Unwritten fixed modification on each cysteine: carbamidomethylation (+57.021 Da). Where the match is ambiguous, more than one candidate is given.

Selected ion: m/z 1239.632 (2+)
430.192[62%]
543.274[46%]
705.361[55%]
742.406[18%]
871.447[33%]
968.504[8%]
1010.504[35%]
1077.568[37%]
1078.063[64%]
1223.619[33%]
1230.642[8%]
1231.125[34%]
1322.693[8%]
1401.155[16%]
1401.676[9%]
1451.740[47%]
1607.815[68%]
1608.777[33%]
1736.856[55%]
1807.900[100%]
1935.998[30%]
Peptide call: TEQALKAEGVEVNVGTFPFAASGR (0.90)
Modified residues: none
Chemical formula: C109H172N30O36
Calculated mass: 2477.2551 Da
Bonds covered: 10 of 23
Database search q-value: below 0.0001
Precursor neutral mass: 2477.249 Da
Explained peaks: 705.361 y7, 1010.504 y10, 1223.619 y12, 1322.693 y13, 1451.740 y14, 1607.815 y16, 1736.856 y17, 1807.900 y18, 1935.998 y19, 968.504 y19++, 430.192 b4, 543.274 b5, 742.406 b7, 871.447 b8, 1230.642 prec-H2O++, 1231.125 prec-NH3++

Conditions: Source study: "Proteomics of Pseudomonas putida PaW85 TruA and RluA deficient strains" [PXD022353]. The sample is from Pseudomonas putida KT2440. Proteolysis was carried out with trypsin. These spectra were measured on LTQ Orbitrap XL.